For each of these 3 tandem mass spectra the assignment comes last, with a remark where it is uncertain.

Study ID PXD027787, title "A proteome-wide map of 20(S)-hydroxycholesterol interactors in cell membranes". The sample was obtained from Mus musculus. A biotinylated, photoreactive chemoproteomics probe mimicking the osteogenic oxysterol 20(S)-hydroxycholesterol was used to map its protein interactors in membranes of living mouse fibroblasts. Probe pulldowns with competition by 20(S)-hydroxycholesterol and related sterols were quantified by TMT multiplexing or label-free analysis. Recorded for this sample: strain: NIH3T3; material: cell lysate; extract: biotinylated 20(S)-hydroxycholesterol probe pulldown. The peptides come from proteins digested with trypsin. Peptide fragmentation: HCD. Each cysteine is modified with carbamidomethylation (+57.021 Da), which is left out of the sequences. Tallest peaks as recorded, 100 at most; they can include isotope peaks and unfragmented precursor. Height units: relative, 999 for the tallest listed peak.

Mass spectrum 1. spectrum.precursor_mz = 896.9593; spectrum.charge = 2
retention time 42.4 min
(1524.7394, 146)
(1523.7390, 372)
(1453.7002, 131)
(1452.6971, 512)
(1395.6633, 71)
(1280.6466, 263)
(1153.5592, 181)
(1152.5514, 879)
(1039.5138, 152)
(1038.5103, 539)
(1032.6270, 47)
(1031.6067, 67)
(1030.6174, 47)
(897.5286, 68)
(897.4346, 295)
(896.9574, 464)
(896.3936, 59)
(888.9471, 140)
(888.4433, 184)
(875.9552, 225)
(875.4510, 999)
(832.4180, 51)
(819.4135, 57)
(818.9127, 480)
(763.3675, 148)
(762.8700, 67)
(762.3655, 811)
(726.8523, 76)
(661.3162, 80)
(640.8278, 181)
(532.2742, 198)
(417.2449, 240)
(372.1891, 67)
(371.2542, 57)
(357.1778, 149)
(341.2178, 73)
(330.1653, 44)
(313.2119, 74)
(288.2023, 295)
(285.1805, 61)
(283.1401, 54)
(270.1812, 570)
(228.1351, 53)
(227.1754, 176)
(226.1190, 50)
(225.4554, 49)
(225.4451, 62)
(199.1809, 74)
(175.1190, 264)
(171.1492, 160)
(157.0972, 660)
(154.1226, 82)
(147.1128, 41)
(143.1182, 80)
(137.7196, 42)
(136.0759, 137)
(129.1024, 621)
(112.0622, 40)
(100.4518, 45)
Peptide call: (carb)-ILAGDKNYITEDELR [probable]
Monoisotopic mass: 1791.9003 Da
Share of listed intensity explained: 82%
Bond coverage: 14 of 14
Observed mass: 1791.904 Da
Annotation: 875.4510 (y7), 1152.5514 (y9), 762.3655 (y6), 157.0972 (b1), 129.1024 (a1), 270.1812 (b2), 1038.5103 (y8), 1452.6971 (y12), 818.9127 (y14++), 896.9574 (precursor++), 1523.7390 (y13), 288.2023 (y2), 175.1190 (y1), 1280.6466 (y10), 417.2449 (y3), 532.2742 (y4), 888.4433 (precursor-NH3++), 1153.5592 (y9 isotope), 640.8278 (y10++), 1039.5138 (y8 isotope), 357.1778 (internal LAGD), 763.3675 (y6 isotope), 1524.7394 (y13 isotope), 888.9471 (precursor-NH3++ isotope), 136.0759 (imm Y), 1453.7002 (y12 isotope), 661.3162 (y5), 726.8523 (y12++), 341.2178 (b3), 1395.6633 (y11), 372.1891 (internal AGDK), 819.4135 (y14++ isotope)

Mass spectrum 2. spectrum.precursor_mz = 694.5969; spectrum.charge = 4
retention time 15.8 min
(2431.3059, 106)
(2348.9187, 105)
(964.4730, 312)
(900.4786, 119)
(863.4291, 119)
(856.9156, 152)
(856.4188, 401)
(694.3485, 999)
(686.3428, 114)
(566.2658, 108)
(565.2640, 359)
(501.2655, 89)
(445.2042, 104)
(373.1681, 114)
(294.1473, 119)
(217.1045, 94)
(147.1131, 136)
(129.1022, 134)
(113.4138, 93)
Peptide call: RPQPSGSKEDKDGSLEVTGQLGDVM(ox)K selected as M+1 [uncertain]
Observed mass: 2774.358 Da (M+1 peak)
Annotation: 694.3485 (precursor++++), 856.4188 (b16++), 565.2640 (y5), 964.4730 (y9), 856.9156 (b16++ isotope), 147.1131 (y1), 129.1022 (y1-H2O), 863.4291 (y8), 900.4786 (y9-CH4SO), 294.1473 (y2), 566.2658 (y5 isotope), 501.2655 (y5-CH4SO)

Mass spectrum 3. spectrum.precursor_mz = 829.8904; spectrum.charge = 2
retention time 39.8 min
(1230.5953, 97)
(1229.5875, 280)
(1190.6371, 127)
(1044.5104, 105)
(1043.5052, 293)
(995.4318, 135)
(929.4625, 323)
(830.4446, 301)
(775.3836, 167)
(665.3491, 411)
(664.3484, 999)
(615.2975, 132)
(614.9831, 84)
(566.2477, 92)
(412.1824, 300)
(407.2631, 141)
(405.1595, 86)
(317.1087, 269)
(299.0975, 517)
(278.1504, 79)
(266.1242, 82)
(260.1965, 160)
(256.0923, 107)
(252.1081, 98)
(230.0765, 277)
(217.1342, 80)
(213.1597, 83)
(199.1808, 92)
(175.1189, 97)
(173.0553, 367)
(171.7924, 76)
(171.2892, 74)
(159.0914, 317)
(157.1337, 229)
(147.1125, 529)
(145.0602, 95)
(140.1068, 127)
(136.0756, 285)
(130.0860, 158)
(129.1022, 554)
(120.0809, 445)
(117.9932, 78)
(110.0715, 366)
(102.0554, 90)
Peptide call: (carb)-EGSIWNHQPCFLK [probable]
Monoisotopic mass: 1657.7671 Da
Share of listed intensity explained: 80%
Bond coverage: 10 of 12
Observed mass: 1657.766 Da
Annotation: 664.3484 (y5), 129.1022 (y1-H2O), 147.1125 (y1), 299.0975 (b3-H2O), 120.0809 (imm F), 665.3491 (y5 isotope), 173.0553 (b1), 110.0715 (imm H), 929.4625 (y7), 159.0914 (imm W), 412.1824 (b4-H2O), 1043.5052 (y8), 1229.5875 (y9), 230.0765 (b2), 317.1087 (b3), 775.3836 (y6-NH3), 260.1965 (y2), 130.0860 (y1-NH3), 407.2631 (y3), 995.4318 (b8), 615.2975 (y9++), 1044.5104 (y8 isotope), 252.1081 (internal NH), 1230.5953 (y9 isotope), 145.0602 (a1), 566.2477 (internal WNHQ), 102.0554 (imm E), 405.1595 (internal PCF), 266.1242 (internal HQ)